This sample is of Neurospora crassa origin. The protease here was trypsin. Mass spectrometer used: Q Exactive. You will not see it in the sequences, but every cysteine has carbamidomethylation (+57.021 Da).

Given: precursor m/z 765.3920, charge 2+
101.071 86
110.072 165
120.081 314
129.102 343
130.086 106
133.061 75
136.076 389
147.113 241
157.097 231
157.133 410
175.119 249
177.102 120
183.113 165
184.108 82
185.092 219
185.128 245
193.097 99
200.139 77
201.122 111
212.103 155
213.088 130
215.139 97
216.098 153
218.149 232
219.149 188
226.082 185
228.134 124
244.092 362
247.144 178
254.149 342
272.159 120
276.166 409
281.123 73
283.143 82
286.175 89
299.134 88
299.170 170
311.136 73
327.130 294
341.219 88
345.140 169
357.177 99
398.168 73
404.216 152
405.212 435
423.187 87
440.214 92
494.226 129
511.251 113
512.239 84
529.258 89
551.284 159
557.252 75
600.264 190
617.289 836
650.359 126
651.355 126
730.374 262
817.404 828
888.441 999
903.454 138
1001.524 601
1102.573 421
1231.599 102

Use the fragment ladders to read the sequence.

The 2+ precursor ion, m/z 765.3920, has neutral mass 1528.769 Da.

For the y series, read from the C-terminus and start from water plus a proton (19.018):
y1 175.119: +156.101 = R
y2 276.166: +101.047 = T
y3 405.212: +129.046 = E
y5 617.289: +212.077 = tentatively D + P, order unknown
y6 730.374: +113.085 = L/I
y7 817.404: +87.030 = S
y8 888.441: +71.037 = A
y9 1001.524: +113.083 = L/I
y10 1102.573: +101.049 = T
From the last y ion up to MH+: 427.20 = a gap (residues unknown)

b ladder, read from the N-terminal end, beginning with a proton (1.007):
b2 185.128: +184.121 = tentatively A + L/I, order unknown
b3 299.170: +114.042 = N
b5 529.258: +230.088 = tentatively E + T, order unknown

Given the precursor mass, the b ion at 299.170 and the y ion at 1102.573 break bonds that are 129.04 apart: E

Sequence with mass gaps: [184.121 Da]NETLASL[212.077 Da]ETR. Any L could be I.

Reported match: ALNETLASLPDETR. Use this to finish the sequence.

AL weighs 184.121, for the gap of 184.121.
PD weighs 212.080, for the gap of 212.077.
Peptide mass: 1528.773 Da (calculated).

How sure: 99%
Peak assignments:
m/z 157.133: a2
m/z 175.119: y1
m/z 183.113: SL-H2O internal
m/z 185.092: PD-CO internal
m/z 185.128: b2
m/z 200.139: LN-CO internal
m/z 201.122: SL internal
m/z 213.088: PD internal
m/z 215.139: TL internal
m/z 216.098: NE-CO internal
m/z 226.082: NE-H2O internal
m/z 228.134: LN internal
m/z 244.092: NE internal
m/z 254.149: LAS-H2O internal
m/z 272.159: LAS internal
m/z 276.166: y2
m/z 286.175: TLA internal
m/z 299.170: b3
m/z 327.130: NET-H2O internal
m/z 345.140: NET internal
m/z 357.177: LNE internal
m/z 405.212: y3
m/z 511.251: b5-H2O
m/z 512.239: b5-NH3
m/z 529.258: b5
m/z 600.264: y5-NH3
m/z 617.289: y5
m/z 730.374: y6
m/z 817.404: y7
m/z 888.441: y8
m/z 1001.524: y9
m/z 1102.573: y10